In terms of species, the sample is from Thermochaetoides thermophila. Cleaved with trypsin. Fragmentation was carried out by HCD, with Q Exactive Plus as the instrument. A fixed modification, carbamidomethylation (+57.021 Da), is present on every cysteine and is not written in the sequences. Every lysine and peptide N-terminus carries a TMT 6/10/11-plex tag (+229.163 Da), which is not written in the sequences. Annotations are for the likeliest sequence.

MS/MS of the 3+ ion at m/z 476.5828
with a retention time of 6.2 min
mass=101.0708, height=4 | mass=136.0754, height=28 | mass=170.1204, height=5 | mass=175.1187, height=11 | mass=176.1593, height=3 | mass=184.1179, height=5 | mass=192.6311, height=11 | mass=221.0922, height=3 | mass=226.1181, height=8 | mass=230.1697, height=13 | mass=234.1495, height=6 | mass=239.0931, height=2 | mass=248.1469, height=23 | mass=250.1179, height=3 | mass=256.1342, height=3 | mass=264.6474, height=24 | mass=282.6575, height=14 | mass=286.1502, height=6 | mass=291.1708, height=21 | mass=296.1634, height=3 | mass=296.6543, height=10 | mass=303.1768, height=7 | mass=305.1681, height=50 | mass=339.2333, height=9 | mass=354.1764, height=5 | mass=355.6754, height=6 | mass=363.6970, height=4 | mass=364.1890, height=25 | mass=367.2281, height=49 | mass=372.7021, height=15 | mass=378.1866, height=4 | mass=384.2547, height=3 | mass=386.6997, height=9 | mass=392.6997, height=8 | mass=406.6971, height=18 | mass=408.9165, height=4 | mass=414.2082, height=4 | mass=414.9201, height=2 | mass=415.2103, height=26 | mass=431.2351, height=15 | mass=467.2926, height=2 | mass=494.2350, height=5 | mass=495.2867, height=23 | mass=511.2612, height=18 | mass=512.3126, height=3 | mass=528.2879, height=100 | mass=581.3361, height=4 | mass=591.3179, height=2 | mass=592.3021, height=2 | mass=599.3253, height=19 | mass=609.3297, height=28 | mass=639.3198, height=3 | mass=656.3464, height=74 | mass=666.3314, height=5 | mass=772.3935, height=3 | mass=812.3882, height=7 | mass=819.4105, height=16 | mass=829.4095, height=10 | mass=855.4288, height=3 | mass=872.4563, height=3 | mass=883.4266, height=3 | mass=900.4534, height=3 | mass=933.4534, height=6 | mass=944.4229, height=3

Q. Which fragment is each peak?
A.
101.0708 → imm. Q
136.0754 → imm. Y
175.1187 → y1+
184.1179 → b1++
221.0922 → YG internal
226.1181 → PQ internal
230.1697 → cleaved tag
248.1469 → b2++
256.1342 → y4-NH3++
264.6474 → y4++
286.1502 → y2-NH3+
296.1634 → b3-H2O++
296.6543 → b3-NH3++
303.1768 → y2+
305.1681 → b3++
339.2333 → a1+
354.1764 → PQQ internal
367.2281 → b1+
378.1866 → b4-NH3++
386.6997 → b4++
406.6971 → b5-NH3++
414.2082 → y3-NH3+
415.2103 → b5++
431.2351 → y3+
467.2926 → a2+
495.2867 → b2+
511.2612 → y4-NH3+
528.2879 → y4+
581.3361 → a3+
591.3179 → b3-H2O+
592.3021 → b3-NH3+
599.3253 → y5+
609.3297 → b3+
639.3198 → y6-NH3+
656.3464 → y6+
772.3935 → b4+
812.3882 → b5-NH3+
819.4105 → y7+
829.4095 → b5+
872.4563 → a6+
883.4266 → b6-NH3+
900.4534 → b6+
933.4534 → y8+

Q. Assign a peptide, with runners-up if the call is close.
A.
1) HQNYGAPQQR (prob. 99%)

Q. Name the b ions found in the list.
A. b1, b2, b3, b4, b5 and b6.

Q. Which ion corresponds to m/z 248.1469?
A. That peak, m/z 248.1469, is b2++: the first 2 residues (HQ), charge 2+.

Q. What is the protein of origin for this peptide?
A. ATP-dependent RNA helicase DHH1 (CTHT_0018310, G0S2S5, Chaetomium thermophilum), residues 537 to 546.

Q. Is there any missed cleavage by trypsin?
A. None.